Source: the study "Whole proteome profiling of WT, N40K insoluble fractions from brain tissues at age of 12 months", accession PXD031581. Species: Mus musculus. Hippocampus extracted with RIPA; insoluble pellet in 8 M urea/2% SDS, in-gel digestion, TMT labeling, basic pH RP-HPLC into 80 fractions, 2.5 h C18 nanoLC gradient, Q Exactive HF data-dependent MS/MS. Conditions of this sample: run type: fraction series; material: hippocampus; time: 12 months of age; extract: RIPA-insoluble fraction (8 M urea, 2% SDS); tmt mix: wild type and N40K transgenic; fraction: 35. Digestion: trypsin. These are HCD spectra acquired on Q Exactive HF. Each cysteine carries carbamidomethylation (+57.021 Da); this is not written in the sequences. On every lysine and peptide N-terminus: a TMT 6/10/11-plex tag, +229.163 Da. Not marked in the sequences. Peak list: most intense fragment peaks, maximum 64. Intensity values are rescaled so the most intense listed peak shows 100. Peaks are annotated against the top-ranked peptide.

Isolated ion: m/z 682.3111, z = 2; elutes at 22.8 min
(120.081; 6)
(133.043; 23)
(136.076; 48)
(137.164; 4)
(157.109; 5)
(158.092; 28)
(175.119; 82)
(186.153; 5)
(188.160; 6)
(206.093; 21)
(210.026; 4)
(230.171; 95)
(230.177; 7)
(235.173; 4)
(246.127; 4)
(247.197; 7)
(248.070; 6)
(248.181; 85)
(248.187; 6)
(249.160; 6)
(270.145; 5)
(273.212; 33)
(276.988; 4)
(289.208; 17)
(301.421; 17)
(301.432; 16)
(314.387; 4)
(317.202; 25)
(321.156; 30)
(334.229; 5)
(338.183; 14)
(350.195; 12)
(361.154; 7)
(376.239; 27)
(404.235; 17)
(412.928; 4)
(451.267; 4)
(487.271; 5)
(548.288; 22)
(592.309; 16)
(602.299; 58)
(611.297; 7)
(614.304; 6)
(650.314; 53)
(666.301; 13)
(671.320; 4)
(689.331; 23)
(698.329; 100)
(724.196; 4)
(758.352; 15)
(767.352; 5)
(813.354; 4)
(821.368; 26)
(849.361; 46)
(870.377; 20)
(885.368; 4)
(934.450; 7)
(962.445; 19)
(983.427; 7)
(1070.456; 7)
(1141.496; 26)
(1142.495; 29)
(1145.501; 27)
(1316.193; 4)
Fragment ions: 175.119 is y1 +R, 338.183 is y2 +Y, 451.267 is y3 +L, 611.297 is y4 +C, 698.329 is y5 +S, 813.354 is y6 +D, 317.202 is b1 +S, 404.235 is b2 +S, 666.301 is b4 +M[Oxidation]D, 157.109 is y1-H2O, 158.092 is y1-NH3, 321.156 is y2-NH3, 983.427 is y8-CH4SO, 487.271 is b3-CH4SO, 602.299 is b4-CH4SO, 689.331 is b5-CH4SO, 849.361 is b6-CH4SO, 962.445 is b7-CH4SO, 289.208 is a1, 376.239 is a2, 650.314 is p-CH4SO 2+, 361.154 is int(SCL), 133.043 is Imm-C(cam), 136.076 is Imm-Y, 230.171 is whole tag
Shortlist:
1. SSM[Oxidation]DSCLYR | 0.99
Modified residues: oxidation on M3
Precursor error: -2.5 ppm
Matched intensity: 61%
Cleavages seen: 8 of 8
From protein: Protein TANC2 (Tanc2, A2A690)
Position in protein: 219-227
Measured neutral mass: 1362.608 Da